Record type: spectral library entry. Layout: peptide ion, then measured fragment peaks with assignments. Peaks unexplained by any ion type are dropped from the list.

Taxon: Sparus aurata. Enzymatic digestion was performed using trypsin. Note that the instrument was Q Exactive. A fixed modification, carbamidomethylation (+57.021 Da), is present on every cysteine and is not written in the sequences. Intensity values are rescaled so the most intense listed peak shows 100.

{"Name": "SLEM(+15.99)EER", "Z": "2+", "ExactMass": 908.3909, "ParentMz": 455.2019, "moz": [84.045, 86.097, 102.056, 173.129, 175.119, 201.124, 286.150, 304.162, 433.205, 516.241, 580.241, 645.284, 691.274, 709.283], "h": [7, 28, 10, 100, 16, 20, 2, 10, 9, 7, 11, 22, 3, 17], "assignment": ["imm. E-H2O", "imm. L/I", "imm. E", "a2+", "y1+", "b2+", "y2-H2O+", "y2+", "y3+", "y4-CH4SO+", "y4+", "y5-CH4SO+", "y5-H2O+", "y5+"]}
Confidence in the match: confident

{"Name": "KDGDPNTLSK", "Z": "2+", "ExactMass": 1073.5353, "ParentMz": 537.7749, "moz": [84.082, 86.097, 101.108, 129.103, 130.086, 147.113, 216.135, 226.119, 227.103, 234.145, 244.130, 295.140, 313.151, 347.229, 399.152, 416.178, 448.278, 513.268, 528.769, 529.263, 659.373, 710.309, 728.322, 831.419, 841.403, 928.439, 946.447], "h": [100, 16, 7, 51, 6, 11, 5, 7, 3, 26, 9, 6, 4, 3, 5, 21, 5, 3, 4, 8, 39, 3, 5, 6, 5, 4, 19], "assignment": ["imm. K-NH3", "imm. L/I", "a1+", "y1-H2O+", "y1-NH3+", "y1+", "a2+", "b2-H2O+", "b2-NH3+", "y2+", "b2+", "int(PNT-H2O)", "int(PNT)", "y3+", "b4-NH3+", "b4+", "y4+", "int(PNTLS)", "precursor-H2O++", "precursor-NH3++", "y6+", "b7-H2O+", "b7+", "y8+", "b8+", "b9+", "y9+"]}
Confidence in the match: confident

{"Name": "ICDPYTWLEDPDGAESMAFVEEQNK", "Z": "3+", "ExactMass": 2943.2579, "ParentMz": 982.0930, "moz": [213.087, 233.128, 244.130, 246.127, 258.108, 261.123, 261.155, 270.108, 276.065, 288.134, 341.145, 344.161, 358.160, 362.170, 371.204, 372.188, 385.135, 389.149, 389.214, 401.219, 470.188, 500.247, 518.257, 548.253, 629.288, 647.300, 649.265, 661.336, 732.301, 746.368, 750.314, 826.370, 893.435, 918.380, 936.392, 964.472, 1049.469, 1095.513, 1182.543, 1294.563, 1311.585, 1439.639, 1651.730, 1652.727], "h": [47, 46, 20, 15, 15, 82, 47, 37, 21, 19, 29, 40, 25, 37, 18, 20, 18, 33, 34, 16, 43, 36, 53, 16, 22, 95, 29, 16, 36, 83, 47, 17, 98, 38, 71, 100, 16, 39, 67, 18, 48, 24, 23, 28], "assignment": ["int(DP)", "int(PY-CO)", "y2-NH3+", "a2+", "int(EQ)", "int(PY)", "y2+", "int(PDG)", "int(CD)", "int(TW)", "int(PDGA)", "int(PYT-H2O)", "int(LED)", "int(PYT)", "y3-H2O+", "y3-NH3+", "int(DPDG)", "b3+", "y3+", "int(TWL)", "int(PDGAE)", "y4-H2O+", "y4+", "int(PYTW)", "y5-H2O+", "y5+", "b5+", "int(PYTWL)", "b6-H2O+", "y6+", "b6+", "y15++", "y7+", "b7-H2O+", "b7+", "y8+", "b8+", "y9+", "y10+", "y11-NH3+", "y11+", "y13+", "y15+", "y15+ 13C"]}
Confidence in the match: confident